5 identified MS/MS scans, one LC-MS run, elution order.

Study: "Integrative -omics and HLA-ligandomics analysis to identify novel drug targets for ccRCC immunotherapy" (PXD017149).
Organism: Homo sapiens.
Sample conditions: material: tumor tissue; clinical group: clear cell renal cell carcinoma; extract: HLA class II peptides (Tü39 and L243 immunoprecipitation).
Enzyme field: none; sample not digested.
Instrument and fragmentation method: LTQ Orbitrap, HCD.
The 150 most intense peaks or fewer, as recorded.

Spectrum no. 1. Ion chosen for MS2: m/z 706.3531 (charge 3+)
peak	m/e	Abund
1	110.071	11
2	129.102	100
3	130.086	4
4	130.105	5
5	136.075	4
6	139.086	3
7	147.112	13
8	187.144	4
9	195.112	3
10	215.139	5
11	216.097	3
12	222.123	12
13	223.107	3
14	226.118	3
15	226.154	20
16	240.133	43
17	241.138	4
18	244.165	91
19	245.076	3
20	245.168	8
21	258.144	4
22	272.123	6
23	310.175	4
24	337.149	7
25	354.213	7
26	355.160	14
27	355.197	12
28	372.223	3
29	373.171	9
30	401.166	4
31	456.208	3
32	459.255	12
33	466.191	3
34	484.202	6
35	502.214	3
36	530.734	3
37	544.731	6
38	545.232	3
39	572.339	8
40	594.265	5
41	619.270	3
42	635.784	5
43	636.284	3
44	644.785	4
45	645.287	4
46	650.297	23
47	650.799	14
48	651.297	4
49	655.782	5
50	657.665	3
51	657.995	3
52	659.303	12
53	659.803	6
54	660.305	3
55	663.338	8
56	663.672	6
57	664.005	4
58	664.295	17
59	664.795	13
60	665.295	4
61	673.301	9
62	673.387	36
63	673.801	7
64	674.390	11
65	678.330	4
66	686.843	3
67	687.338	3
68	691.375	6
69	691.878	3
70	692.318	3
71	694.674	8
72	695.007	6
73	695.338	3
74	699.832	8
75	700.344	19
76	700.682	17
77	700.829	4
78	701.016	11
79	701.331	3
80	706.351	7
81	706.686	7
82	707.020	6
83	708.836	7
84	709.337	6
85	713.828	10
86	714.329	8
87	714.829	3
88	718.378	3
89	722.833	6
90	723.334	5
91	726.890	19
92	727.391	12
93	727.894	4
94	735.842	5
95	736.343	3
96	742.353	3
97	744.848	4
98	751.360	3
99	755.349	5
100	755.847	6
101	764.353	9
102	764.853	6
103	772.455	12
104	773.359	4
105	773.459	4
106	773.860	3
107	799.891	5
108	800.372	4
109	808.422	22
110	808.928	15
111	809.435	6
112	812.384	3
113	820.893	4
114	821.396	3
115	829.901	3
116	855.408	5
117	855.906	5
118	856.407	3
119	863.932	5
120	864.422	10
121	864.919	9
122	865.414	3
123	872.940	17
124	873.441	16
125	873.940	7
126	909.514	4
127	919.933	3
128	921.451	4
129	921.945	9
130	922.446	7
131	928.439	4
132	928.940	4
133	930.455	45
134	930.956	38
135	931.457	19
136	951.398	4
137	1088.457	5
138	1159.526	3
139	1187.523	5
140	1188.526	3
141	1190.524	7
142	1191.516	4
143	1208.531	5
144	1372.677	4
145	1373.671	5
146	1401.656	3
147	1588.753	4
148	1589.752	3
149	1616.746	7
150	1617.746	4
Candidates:
#1 EKDEYACRVNHVTLSQPK (99%)
Peak identities:
H immonium: 110.071
y1-H2O: 129.102
y1-NH3: 130.086
y1-H2O 13C: 130.105
Y immonium: 136.075
y1: 147.112
int. TL-CO: 187.144
int. TL: 215.139
int. SQ: 216.097
int. QP: 226.118
y2-H2O: 226.154
b2-H2O: 240.133
b2-H2O 13C: 241.138
y2: 244.165
int. DE: 245.076
y2 13C: 245.168
b2: 258.144
y3-H2O: 354.213
b3-H2O: 355.160
y3-NH3: 355.197
y3: 372.223
b3: 373.171
y4: 459.255
b4-H2O: 484.202
b4: 502.214
y5: 572.339
y17^3: 663.338
y17^3 13C: 663.672
y17^3 13C2: 664.005
b11-H2O^2: 664.295
b11-H2O^2 13C: 664.795
b11-H2O^2 13C2: 665.295
b11^2: 673.301
y6: 673.387
b11^2 13C: 673.801
y6 13C: 674.390
y12^2: 691.375
y12^2 13C: 691.878
precursor-H2O^3: 700.344
precursor-H2O^3 13C: 700.682
precursor-H2O^3 13C2: 701.016
precursor^3: 706.351
precursor^3 13C: 706.686
precursor^3 13C2: 707.020
b12-H2O^2: 713.828
b12-H2O^2 13C: 714.329
b12-H2O^2 13C2: 714.829
y13-NH3^2: 718.378
b12^2: 722.833
b12^2 13C: 723.334
y13^2: 726.890
y13^2 13C: 727.391
y13^2 13C2: 727.894
b13-H2O^2: 764.353
b13-H2O^2 13C: 764.853
y7: 772.455
b13^2: 773.359
y7 13C: 773.459
b13^2 13C: 773.860
y14^2: 808.422
y14^2 13C: 808.928
y14^2 13C2: 809.435
b14-H2O^2: 820.893
b14-H2O^2 13C: 821.396
b14^2: 829.901
y15-H2O^2: 863.932
y15^2: 872.940
y15^2 13C: 873.441
y15^2 13C2: 873.940
y8: 909.514
y16-H2O^2: 921.451
y16-NH3^2: 921.945
y16-NH3^2 13C: 922.446
b16-H2O^2: 928.439
b16-H2O^2 13C: 928.940
y16^2: 930.455
y16^2 13C: 930.956
y16^2 13C2: 931.457
b10-H2O: 1190.524
b10: 1208.531

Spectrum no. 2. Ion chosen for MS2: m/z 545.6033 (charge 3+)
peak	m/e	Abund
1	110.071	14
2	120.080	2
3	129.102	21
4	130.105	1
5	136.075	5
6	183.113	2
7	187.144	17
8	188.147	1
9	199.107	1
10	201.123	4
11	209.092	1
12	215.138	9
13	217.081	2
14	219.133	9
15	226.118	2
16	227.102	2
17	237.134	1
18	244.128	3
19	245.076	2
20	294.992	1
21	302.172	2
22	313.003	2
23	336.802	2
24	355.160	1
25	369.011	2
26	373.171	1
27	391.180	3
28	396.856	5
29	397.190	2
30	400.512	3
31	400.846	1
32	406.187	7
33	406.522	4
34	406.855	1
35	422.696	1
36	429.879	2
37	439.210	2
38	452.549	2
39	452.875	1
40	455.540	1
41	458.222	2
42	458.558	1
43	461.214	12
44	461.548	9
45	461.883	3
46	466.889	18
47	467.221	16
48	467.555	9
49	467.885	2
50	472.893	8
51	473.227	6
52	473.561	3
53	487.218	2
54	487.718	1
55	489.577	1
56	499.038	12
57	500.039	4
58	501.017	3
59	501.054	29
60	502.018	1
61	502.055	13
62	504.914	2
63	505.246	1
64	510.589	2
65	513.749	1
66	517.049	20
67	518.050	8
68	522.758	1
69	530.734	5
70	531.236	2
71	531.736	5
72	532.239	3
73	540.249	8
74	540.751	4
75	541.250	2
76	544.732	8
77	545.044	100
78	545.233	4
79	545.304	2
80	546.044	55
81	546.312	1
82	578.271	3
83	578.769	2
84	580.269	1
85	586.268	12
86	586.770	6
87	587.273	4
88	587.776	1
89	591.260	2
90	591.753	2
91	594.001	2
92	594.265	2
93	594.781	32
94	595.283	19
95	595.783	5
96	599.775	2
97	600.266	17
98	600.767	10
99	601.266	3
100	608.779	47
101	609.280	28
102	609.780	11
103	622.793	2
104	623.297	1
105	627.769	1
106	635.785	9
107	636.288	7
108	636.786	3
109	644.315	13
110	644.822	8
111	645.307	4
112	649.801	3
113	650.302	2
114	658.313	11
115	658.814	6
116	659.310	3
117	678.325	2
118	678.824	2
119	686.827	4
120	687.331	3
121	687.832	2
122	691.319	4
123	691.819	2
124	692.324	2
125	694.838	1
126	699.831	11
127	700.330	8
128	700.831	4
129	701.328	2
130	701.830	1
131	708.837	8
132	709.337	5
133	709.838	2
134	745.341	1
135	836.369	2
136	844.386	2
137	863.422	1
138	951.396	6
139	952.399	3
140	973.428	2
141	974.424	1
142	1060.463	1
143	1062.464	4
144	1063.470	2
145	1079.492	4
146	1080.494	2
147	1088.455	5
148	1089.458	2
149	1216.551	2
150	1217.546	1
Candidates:
#1 KDEYACRVNHVTLS (99%)
Peak identities:
H immonium: 110.071
Y immonium: 136.075
y2-H2O: 201.123
y2: 219.133
b2-H2O: 226.118
b2-NH3: 227.102
b2: 244.128
y3-H2O: 302.172
b3-H2O: 355.160
b3: 373.171
int. CRVN: 473.227
b9^2: 540.249
b9^2 13C: 540.751
b9^2 13C2: 541.250
b10-H2O^2: 599.775
b10-NH3^2: 600.266
b10-NH3^2 13C: 600.767
b10-NH3^2 13C2: 601.266
b10^2: 608.779
b10^2 13C: 609.280
b10^2 13C2: 609.780
b11-NH3^2: 649.801
b11-NH3^2 13C: 650.302
b11^2: 658.313
b11^2 13C: 658.814
b11^2 13C2: 659.310
b12-H2O^2: 699.831
b12-H2O^2 13C: 700.330
b12-H2O^2 13C2: 700.831
b12-H2O^2 13C3: 701.328
b12^2: 708.837
b12^2 13C: 709.337
b12^2 13C2: 709.838
y13-NH3^2: 745.341
b9-NH3: 1062.464
b9-NH3 13C: 1063.470
b9: 1079.492
b9 13C: 1080.494
b10: 1216.551
b10 13C: 1217.546

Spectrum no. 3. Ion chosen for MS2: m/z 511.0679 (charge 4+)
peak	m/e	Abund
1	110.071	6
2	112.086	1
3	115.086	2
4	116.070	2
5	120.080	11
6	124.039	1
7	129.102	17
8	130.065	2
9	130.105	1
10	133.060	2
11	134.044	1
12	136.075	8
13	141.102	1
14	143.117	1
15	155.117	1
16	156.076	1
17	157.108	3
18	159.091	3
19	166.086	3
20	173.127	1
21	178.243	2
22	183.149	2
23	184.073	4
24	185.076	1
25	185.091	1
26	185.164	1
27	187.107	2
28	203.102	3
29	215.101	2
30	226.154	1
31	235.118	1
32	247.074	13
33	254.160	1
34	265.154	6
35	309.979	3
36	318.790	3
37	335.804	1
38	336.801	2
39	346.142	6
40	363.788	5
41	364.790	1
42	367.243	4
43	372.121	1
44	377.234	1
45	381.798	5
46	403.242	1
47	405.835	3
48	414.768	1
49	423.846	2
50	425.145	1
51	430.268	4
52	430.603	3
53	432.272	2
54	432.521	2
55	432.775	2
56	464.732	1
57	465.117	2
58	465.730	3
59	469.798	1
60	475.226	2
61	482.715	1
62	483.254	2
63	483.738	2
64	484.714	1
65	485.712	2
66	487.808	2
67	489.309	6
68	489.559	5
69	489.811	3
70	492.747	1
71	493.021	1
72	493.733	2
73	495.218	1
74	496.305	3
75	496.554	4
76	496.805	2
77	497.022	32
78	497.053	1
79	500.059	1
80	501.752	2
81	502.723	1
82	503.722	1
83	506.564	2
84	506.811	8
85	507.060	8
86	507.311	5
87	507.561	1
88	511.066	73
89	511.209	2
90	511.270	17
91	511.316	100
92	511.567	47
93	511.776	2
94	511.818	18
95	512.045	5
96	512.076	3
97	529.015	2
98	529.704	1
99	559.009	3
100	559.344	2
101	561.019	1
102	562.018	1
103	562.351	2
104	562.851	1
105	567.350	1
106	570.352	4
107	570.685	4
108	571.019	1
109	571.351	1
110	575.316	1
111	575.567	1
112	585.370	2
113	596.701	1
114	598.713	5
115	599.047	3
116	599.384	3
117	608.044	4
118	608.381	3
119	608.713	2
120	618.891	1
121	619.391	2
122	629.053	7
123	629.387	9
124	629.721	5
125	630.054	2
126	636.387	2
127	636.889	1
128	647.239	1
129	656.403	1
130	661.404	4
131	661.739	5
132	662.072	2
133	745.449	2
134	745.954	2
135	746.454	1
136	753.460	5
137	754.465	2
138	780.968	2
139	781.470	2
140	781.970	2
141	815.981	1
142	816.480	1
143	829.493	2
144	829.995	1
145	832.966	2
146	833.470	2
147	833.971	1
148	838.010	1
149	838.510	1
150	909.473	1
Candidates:
#1 RPLPAGGRLTLRPALRLPS (99%)
Peak identities:
R-NH3 immonium: 112.086
y2-H2O: 185.091
y2: 203.102
b2: 254.160
b3: 367.243
y7^2: 377.234
b8^2: 403.242
b12^3: 430.268
b12^3 13C: 430.603
precursor-H2O^4: 506.564
precursor-NH3^4: 506.811
precursor-NH3^4 13C: 507.060
precursor-NH3^4 13C2: 507.311
precursor-NH3^4 13C3: 507.561
precursor^4: 511.066
precursor^4 13C: 511.316
precursor^4 13C2: 511.567
precursor^4 13C3: 511.818
y16^3: 559.009
y16^3 13C: 559.344
y10^2: 562.351
y10^2 13C: 562.851
y5: 585.370
y17^3: 596.701
y11^2: 618.891
y11^2 13C: 619.391
y18^3: 629.053
y18^3 13C: 629.387
y18^3 13C2: 629.721
y18^3 13C3: 630.054
b12-NH3^2: 636.387
b12-NH3^2 13C: 636.889
y6: 656.403
y14-NH3^2: 745.449
y14-NH3^2 13C: 745.954
y14-NH3^2 13C2: 746.454
y7: 753.460
y7 13C: 754.465
y15-NH3^2: 780.968
y15-NH3^2 13C: 781.470
y15-NH3^2 13C2: 781.970
y16-NH3^2: 829.493
y16-NH3^2 13C: 829.995
y16^2: 838.010
y16^2 13C: 838.510

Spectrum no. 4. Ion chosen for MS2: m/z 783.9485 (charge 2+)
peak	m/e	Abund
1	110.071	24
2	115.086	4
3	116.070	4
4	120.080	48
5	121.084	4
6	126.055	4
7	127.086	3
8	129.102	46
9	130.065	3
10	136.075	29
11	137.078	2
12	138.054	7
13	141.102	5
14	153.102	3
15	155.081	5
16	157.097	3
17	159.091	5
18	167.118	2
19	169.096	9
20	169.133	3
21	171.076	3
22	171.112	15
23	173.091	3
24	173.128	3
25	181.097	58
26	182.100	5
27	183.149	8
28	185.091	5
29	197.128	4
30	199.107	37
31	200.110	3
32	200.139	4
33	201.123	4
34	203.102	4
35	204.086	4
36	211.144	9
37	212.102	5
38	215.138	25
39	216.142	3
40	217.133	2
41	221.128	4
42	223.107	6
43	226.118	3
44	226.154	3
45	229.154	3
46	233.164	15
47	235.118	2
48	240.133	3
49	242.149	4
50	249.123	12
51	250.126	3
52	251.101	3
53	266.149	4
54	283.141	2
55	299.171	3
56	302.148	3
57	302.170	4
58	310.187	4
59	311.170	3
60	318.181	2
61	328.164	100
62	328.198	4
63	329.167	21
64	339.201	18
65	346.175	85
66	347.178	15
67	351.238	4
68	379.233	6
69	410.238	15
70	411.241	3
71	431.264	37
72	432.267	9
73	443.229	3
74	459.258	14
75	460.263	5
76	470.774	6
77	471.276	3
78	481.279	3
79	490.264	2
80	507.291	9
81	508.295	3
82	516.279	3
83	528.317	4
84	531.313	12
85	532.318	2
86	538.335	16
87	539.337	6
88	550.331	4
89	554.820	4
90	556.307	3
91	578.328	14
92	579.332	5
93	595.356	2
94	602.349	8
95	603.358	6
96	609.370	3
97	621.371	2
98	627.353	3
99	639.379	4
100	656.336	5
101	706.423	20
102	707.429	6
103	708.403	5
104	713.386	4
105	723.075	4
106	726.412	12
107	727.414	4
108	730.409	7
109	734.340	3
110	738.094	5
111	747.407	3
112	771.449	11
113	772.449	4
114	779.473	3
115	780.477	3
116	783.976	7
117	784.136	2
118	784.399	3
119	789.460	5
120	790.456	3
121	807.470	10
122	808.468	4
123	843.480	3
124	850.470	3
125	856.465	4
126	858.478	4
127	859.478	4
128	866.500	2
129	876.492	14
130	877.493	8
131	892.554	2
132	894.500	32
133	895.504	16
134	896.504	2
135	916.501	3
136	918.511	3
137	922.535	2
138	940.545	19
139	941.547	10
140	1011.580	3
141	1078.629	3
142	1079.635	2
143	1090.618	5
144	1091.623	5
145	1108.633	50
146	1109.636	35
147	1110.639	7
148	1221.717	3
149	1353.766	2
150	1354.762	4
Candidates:
#1 PTFIPAPIQAKTSPV (98%)
Peak identities:
F immonium: 120.080
F immonium 13C: 121.084
int. PA-CO: 141.102
int. SP-CO: 157.097
int. PA: 169.096
a2: 171.112
b2-H2O: 181.097
b2-H2O 13C: 182.100
int. IP-CO: 183.149
int. SP: 185.091
y2-H2O: 197.128
b2: 199.107
b2 13C: 200.110
int. AK: 200.139
int. IP: 211.144
y2: 215.138
y2 13C: 216.142
int. TF-CO: 221.128
int. IQ: 242.149
int. TF: 249.123
int. TF 13C: 250.126
int. PAP: 266.149
y3: 302.170
a3: 318.181
b3-H2O: 328.164
int. QAK: 328.198
b3-H2O 13C: 329.167
int. PIQ: 339.201
b3: 346.175
b3 13C: 347.178
int. IPAP: 379.233
int. APIQ: 410.238
int. APIQ 13C: 411.241
a4: 431.264
a4 13C: 432.267
b4: 459.258
b4 13C: 460.263
y9^2: 470.774
y9^2 13C: 471.276
int. PAPIQ: 507.291
int. PAPIQ 13C: 508.295
a5: 528.317
y5: 531.313
y5 13C: 532.318
int. PIQAK: 538.335
int. PIQAK 13C: 539.337
y11^2: 554.820
b5: 556.307
int. PAPIQA: 578.328
int. PAPIQA 13C: 579.332
y6: 602.349
y6 13C: 603.358
b6: 627.353
int. PIQAKT: 639.379
y7-NH3: 713.386
y14-H2O^2: 726.412
y7: 730.409
y9-H2O: 922.535
y9: 940.545
y9 13C: 941.547
y10: 1011.580
y11-H2O: 1090.618
y11-H2O 13C: 1091.623
y11: 1108.633
y11 13C: 1109.636
y11 13C2: 1110.639
y12: 1221.717

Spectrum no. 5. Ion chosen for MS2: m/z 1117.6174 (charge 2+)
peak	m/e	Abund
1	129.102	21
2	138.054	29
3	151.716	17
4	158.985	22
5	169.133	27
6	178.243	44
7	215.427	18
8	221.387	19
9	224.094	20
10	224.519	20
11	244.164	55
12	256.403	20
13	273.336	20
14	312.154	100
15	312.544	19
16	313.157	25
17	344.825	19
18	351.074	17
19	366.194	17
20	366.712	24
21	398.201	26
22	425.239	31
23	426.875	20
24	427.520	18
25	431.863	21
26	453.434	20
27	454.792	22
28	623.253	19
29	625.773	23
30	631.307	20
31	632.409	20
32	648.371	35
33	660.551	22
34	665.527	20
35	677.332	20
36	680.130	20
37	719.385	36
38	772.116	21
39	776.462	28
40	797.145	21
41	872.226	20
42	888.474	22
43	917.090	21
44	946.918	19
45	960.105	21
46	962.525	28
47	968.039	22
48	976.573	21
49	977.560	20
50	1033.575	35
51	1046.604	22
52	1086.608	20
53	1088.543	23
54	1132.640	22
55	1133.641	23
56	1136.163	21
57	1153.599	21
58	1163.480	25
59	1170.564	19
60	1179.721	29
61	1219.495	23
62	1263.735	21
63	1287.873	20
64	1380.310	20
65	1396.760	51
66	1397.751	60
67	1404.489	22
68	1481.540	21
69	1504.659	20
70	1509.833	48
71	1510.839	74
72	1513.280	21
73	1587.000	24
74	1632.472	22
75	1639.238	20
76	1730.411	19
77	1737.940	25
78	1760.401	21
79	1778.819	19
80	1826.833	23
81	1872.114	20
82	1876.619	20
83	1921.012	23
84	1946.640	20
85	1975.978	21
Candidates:
#1 VSNPVDILTYVAWKISGFPK (90%)
Peak identities:
y1-H2O: 129.102
y2: 244.164
b4: 398.201
y6: 648.371
y7: 776.462
y9: 1033.575
y10: 1132.640
y10 13C: 1133.641
y12: 1396.760
y12 13C: 1397.751
y13: 1509.833
y13 13C: 1510.839
y15: 1737.940